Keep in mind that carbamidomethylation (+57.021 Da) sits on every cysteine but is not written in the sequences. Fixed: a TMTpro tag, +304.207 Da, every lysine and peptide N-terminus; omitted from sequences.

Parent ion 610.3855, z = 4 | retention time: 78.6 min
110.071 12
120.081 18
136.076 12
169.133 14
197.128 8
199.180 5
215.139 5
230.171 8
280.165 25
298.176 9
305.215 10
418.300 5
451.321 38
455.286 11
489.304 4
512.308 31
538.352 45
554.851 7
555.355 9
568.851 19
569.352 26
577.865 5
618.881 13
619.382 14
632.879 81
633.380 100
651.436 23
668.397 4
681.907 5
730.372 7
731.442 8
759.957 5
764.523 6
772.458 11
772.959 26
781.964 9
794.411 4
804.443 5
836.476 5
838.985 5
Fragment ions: 169.13 is internal PV-CO, 197.13 is internal PV, 215.14 is internal TL, 280.17 is internal PVT-H2O, 298.18 is internal PVT, 305.22 is whole tag, 451.32 is y1, 455.29 is b3(2+), 512.31 is b4(2+), 538.35 is y2, 568.85 is b5(2+), 569.35 is b5(2+) iso1, 632.88 is b6(2+), 633.38 is b6(2+) iso1, 651.44 is y3, 764.52 is y4, 772.46 is b9-H2O(2+)
Plausible peptides:
  KGDNLQPVTLILSK - 99%
Modified residues: only the fixed ones | Mass error: +1.6 ppm | Backbone bonds with an ion: 8 of 13 | Protein: Protein TASOR 2 (TASOR2, Q5VWN6) | Location: 1360-1373 | Taxon: Homo sapiens | Measured neutral mass: 2437.513 Da | Order not fixed by the main ion series: K1-D3, P7-L10

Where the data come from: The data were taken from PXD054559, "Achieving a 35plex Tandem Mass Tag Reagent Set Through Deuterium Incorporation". The sample comes from Homo sapiens. The protein sample was treated with trypsin for digestion. Which fragmentation method? HCD.